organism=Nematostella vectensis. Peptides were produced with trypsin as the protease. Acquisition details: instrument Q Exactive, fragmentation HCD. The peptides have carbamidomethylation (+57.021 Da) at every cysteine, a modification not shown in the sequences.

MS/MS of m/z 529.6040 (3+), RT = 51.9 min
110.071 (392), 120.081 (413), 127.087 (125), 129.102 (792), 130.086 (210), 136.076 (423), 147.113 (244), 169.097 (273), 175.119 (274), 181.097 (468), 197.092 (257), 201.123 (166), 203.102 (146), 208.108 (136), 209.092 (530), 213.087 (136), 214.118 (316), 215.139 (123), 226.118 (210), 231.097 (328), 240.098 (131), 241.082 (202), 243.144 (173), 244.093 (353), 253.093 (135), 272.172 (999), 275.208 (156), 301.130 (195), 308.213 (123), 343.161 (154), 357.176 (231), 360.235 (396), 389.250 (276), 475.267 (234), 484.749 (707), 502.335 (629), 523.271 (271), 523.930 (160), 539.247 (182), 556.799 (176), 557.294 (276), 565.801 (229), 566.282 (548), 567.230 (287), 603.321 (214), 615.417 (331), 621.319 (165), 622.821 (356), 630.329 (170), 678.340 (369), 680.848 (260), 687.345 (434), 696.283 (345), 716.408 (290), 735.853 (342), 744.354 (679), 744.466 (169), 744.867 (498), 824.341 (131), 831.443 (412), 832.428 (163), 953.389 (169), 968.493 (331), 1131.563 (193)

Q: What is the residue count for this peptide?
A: Peptide length = 13 residues.

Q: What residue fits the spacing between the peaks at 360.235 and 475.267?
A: Taking the difference yields 115.032, in agreement with aspartate (D), residue mass 115.027.

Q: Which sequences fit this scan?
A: VNELYHDLQDGRK, probability 99%

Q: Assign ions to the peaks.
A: 110.071: immonium H, 129.102: y1-H2O, 130.086: y1-NH3, 136.076: immonium Y, 147.113: y1, 197.092: b2-NH3, 214.118: b2, 343.161: b3, 357.176: int NEL, 360.235: y3, 475.267: y4, 484.749: y8 2+, 523.930: p-NH3 3+, 566.282: y9 2+, 603.321: y5, 622.821: y10 2+, 678.340: y11-H2O 2+, 687.345: y11 2+, 716.408: y6, 735.853: y12-NH3 2+, 744.354: y12 2+, 831.443: y7, 968.493: y8, 1131.563: y9

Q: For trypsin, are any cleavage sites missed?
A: 1 missed, following R12.